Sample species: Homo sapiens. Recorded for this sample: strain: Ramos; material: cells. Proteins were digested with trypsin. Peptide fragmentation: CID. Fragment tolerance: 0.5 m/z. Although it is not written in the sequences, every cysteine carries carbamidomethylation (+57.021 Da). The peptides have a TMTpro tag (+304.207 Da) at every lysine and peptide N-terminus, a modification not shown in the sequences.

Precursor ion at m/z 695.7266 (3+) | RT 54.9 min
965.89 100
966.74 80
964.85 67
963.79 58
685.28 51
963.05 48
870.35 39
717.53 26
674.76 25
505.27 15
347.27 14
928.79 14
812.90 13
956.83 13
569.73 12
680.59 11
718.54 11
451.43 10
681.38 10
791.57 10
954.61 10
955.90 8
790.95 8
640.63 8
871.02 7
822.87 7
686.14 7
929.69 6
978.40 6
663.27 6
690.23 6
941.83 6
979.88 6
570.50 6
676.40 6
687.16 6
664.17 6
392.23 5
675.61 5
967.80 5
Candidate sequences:
1) SLPDTELMKDTAR | confident
Modifications: only the fixed ones; Chemical formula: C77[13C]14H155N19[15N]4O29S; Theoretical neutral mass: 2084.1433 Da; Error: +7.0 ppm; Backbone bonds with an ion: 7 of 12; From protein: Proliferation marker protein Ki-67 (MKI67, P46013); Position in protein: 969-981
Annotation: 347.27 = y3 | 569.73 = y7^2 | 685.28 = y9^2 | 790.95 = y11^2 | 392.23 = b1 | 505.27 = b2 | 717.53 = b4 | 812.90 = b9^2 | 870.35 = b10^2 | 955.90 = b12^2 | 718.54 = b4 iso1